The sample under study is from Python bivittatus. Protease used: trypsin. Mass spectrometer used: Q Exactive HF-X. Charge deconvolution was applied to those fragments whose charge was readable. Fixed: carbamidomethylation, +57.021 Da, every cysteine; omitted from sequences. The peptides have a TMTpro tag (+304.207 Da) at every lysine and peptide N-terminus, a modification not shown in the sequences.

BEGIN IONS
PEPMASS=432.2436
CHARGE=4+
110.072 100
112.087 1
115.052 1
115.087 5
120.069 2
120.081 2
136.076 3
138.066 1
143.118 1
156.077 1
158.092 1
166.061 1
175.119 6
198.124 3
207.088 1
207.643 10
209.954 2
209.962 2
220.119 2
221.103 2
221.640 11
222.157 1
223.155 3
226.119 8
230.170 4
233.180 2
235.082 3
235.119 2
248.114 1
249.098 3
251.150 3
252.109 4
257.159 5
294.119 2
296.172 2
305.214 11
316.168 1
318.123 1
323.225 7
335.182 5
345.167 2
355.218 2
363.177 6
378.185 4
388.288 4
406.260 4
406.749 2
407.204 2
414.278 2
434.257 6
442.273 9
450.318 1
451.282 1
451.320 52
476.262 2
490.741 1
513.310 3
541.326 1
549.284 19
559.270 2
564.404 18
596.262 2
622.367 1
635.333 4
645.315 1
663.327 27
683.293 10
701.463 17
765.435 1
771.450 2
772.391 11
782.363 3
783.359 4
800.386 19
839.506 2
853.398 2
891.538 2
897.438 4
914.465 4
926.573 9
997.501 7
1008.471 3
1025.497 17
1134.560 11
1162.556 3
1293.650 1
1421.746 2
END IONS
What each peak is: y_1 +K (451.320), y_2 +L (564.404), y_3 +H (701.463), y_5 +PQ (926.573), y_6³⁺ +H (355.218), b_1 +E (434.257), b_2 +D (549.284), b_3 +N (663.327), b_4 +H (800.386), b_5 +P (897.438), b_6 +Q (1025.497), b_7 +H (1162.556), y_4-NH3²⁺ (406.749), b_3-H2O (645.315), b_4-NH3 (783.359), b_6-NH3 (1008.471), a_1 (406.260), a_3 (635.333), a_4 (772.391), a_6 (997.501), a_7 (1134.560), internal PQ-CO (198.124), internal HL-CO (223.155), internal PQ (226.119), internal HP (235.119), internal HL (251.150), internal NH (252.109), internal HPQ (363.177), internal PQHL (476.262), Imm-H (110.072), tag ion (305.214)
Best hit: EDNHPQHLK
Estimated confidence: firm
Could also be: none found
Calculated mass: 1724.9455 Da
Error: -0.1 ppm
Share of listed intensity explained: 71%
Bonds covered: 8 of 8
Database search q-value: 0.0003
Organism: Python bivittatus
Precursor neutral mass: 1724.945 Da
Stretches of unproven order: none